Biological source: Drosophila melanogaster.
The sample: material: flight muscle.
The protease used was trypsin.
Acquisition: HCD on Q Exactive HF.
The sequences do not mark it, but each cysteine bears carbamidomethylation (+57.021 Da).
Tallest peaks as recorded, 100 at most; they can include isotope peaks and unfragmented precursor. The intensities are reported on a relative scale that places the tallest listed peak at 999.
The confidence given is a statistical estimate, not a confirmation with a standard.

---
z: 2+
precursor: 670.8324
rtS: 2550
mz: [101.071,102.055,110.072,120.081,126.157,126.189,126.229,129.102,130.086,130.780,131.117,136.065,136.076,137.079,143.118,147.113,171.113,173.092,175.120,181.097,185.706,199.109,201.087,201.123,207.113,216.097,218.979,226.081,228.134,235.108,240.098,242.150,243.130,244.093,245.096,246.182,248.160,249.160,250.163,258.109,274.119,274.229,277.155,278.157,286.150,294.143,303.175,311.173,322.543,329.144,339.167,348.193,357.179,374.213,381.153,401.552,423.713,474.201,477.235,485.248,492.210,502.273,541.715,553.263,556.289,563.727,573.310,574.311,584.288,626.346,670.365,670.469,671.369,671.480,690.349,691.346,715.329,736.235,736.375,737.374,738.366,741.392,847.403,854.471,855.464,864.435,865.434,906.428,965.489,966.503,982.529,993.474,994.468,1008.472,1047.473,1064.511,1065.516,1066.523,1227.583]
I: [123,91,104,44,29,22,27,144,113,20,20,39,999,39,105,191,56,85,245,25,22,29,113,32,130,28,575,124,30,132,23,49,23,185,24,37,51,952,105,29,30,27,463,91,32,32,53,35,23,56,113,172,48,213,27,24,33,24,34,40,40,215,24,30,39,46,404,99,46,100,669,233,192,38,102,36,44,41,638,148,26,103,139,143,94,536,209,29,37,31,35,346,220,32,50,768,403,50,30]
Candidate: LYAEQYAQAQR
Chance of being right: 99%
Mods: none
Calculated monoisotopic mass: 1339.6521 Da
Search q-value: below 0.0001
Source protein: Epoxide hydrolase (Jheh1, C8AXY5)
Position in protein: 386-396
Measured neutral mass: 1339.650 Da
Marked peaks: 175.12 [y1]; 303.18 [y2]; 374.21 [y3]; 502.27 [y4]; 573.31 [y5]; 736.38 [y6]; 864.44 [y7]; 993.47 [y8]; 1064.51 [y9]; 1227.58 [y10]; 277.16 [b2]; 348.19 [b3]; 477.24 [b4]; 286.15 [y2-NH3]; 485.25 [y4-NH3]; 556.29 [y5-NH3]; 847.40 [y7-NH3]; 1047.47 [y9-NH3]; 249.16 [a2]; 173.09 [AE-CO internal]; 201.09 [AE internal]; 207.11 [YA-CO internal]; 235.11 [YA internal]; 240.10 [EQ-H2O internal]; 258.11 [EQ internal]; 329.14 [AEQ internal]; 492.21 [YAEQ internal]; 101.07 [imm. Q]; 102.06 [imm. E]; 136.08 [imm. Y]; 137.08 [imm. Y M+1]; 250.16 [a2 M+1]; 278.16 [b2 M+1]; 574.31 [y5 M+1]; 737.37 [y6 M+1]; 865.43 [y7 M+1]; 1065.52 [y9 M+1]; 1066.52 [y9 M+2]